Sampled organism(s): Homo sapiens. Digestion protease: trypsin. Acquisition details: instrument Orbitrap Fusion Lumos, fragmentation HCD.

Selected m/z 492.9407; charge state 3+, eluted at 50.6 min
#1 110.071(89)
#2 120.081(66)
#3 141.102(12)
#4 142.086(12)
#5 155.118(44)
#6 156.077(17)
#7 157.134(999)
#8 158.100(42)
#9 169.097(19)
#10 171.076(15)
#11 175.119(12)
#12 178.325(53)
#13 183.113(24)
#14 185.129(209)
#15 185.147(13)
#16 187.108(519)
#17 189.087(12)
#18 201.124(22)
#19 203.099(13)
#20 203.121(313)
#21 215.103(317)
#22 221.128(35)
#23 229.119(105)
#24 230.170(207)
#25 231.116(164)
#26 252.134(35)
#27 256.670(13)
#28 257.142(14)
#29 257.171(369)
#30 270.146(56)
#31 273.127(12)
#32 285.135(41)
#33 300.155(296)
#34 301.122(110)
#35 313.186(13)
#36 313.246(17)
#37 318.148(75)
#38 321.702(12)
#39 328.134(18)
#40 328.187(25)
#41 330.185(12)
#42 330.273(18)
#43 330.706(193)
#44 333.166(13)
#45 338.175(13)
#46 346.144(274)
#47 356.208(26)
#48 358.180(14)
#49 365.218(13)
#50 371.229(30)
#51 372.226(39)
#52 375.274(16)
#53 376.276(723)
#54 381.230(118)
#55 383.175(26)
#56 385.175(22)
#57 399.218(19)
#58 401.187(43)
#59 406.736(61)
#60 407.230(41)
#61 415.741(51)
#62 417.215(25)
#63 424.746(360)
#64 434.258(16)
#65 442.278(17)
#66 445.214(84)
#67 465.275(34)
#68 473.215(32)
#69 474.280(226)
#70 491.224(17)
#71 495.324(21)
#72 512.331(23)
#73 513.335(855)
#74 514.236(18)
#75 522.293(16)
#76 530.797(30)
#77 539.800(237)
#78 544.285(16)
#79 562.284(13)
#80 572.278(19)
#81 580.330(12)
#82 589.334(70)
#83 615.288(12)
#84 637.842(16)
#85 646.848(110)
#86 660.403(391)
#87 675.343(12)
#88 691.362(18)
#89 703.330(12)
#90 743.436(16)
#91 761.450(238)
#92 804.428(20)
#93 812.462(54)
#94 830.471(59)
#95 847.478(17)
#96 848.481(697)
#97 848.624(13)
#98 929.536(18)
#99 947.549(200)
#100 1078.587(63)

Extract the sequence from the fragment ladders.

The 3+ precursor at m/z 492.9407 corresponds to a neutral mass of 1475.800 Da.

y-ion ladder, read starting at the C-terminus, from H2O plus a proton (19.018):
y1 376.276: +357.258 = K(+229.16)
y2 513.335: +137.059 = H
y3 660.403: +147.068 = F
y4 761.450: +101.047 = T
y5 848.481: +87.031 = S
y6 947.549: +99.068 = V
y7 1078.587: +131.038 = M
Subtract the last y ion from the whole peptide (MH+): 398.22 = unidentified residues

Starting from a proton (1.007), the b series reads from the N-terminus:
b2 185.129: +184.122 = a gap that could be A + L/I
b3 300.155: +115.026 = D

Across the two ladders, b 300.155 to the complement of y 1078.587: 99.07 = V

So far the sequence reads <184.122>DVMVSTFHK(+229.16), with masses in place of the unread parts.

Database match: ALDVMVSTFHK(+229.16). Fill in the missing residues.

- AL: calculated 184.121, observed 184.122
The whole peptide comes to 1475.801 Da, against 1475.800 measured.

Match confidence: high, 99%
Peaks accounted for: 110.071 -> imm(H), 120.081 -> imm(F), 157.134 -> a2, 169.097 -> int VS-H2O, 171.076 -> int ST-H2O, 185.129 -> b2, 187.108 -> int VS, 189.087 -> int ST, 201.124 -> int LD-CO, 203.121 -> int VM-CO, 215.103 -> int DV, 229.119 -> int LD, 230.170 -> tag ion, 231.116 -> int VM, 257.142 -> int FH-CO, 257.171 -> y2²⁺, 285.135 -> int FH, 300.155 -> b3, 318.148 -> int MVS, 328.187 -> int LDV, 330.185 -> int VMV, 330.706 -> y3²⁺, 346.144 -> int DVM, 372.226 -> y4-H2O²⁺, 376.276 -> y1, 381.230 -> y4²⁺, 415.741 -> y5-H2O²⁺, 417.215 -> int VMVS, 424.746 -> y5²⁺, 445.214 -> int DVMV, 465.275 -> y6-H2O²⁺, 473.215 -> int STFH, 474.280 -> y6²⁺, 495.324 -> y2-H2O, 513.335 -> y2, 530.797 -> y7-H2O²⁺, 539.800 -> y7²⁺, 580.330 -> y8-H2O²⁺, 589.334 -> y8²⁺, 637.842 -> y9-H2O²⁺, 646.848 -> y9²⁺, 660.403 -> y3, 743.436 -> y4-H2O, 761.450 -> y4, 830.471 -> y5-H2O, 848.481 -> y5, 929.536 -> y6-H2O, 947.549 -> y6, 1078.587 -> y7